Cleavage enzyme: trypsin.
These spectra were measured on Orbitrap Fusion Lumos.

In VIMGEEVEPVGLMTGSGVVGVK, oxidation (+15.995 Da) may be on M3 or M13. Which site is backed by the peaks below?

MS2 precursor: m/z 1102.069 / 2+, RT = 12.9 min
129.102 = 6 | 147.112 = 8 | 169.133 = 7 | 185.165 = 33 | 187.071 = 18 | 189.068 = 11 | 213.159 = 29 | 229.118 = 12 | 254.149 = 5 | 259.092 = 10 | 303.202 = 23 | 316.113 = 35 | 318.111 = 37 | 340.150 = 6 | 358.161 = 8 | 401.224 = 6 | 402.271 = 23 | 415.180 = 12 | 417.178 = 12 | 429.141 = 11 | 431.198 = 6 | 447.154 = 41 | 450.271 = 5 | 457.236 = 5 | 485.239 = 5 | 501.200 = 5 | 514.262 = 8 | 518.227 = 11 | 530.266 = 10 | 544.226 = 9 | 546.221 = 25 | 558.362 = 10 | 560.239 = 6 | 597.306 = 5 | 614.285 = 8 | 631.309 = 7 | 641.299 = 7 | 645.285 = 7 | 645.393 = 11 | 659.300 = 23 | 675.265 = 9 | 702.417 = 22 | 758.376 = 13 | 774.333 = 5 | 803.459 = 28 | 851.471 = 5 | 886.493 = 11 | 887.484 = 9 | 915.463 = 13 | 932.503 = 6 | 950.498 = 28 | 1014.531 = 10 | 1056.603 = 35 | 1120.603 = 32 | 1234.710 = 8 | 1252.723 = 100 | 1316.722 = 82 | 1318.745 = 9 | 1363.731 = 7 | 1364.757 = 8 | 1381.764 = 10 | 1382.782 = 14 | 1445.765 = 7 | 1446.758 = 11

The modification lies on M13, hence VIMGEEVEPVGLM[Oxidation]TGSGVVGVK. y10 at 950.498, y12 at 1120.603 and y14 at 1316.722 will fit M13 but will not fit M3.

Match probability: 0.99
Labelled peaks: 129.102 -> y1-H2O; 147.112 -> y1; 185.165 -> a2; 213.159 -> b2; 254.149 -> int PVG; 303.202 -> y3; 316.113 -> int GEE; 318.111 -> int MGE; 340.150 -> int EEV-H2O; 358.161 -> int EEV; 401.224 -> b4; 402.271 -> y4; 415.180 -> int GEEV; 431.198 -> int IMGE; 447.154 -> int MGEE; 530.266 -> b5; 558.362 -> y6; 631.309 -> a6; 641.299 -> b6-H2O; 645.393 -> y7; 659.300 -> b6; 702.417 -> y8; 758.376 -> b7; 803.459 -> y9; 950.498 -> y10; 1056.603 -> y12-CH4SO; 1120.603 -> y12; 1252.723 -> y14-CH4SO; 1316.722 -> y14; 1381.764 -> y15-CH4SO; 1445.765 -> y15; 1446.758 -> y15+i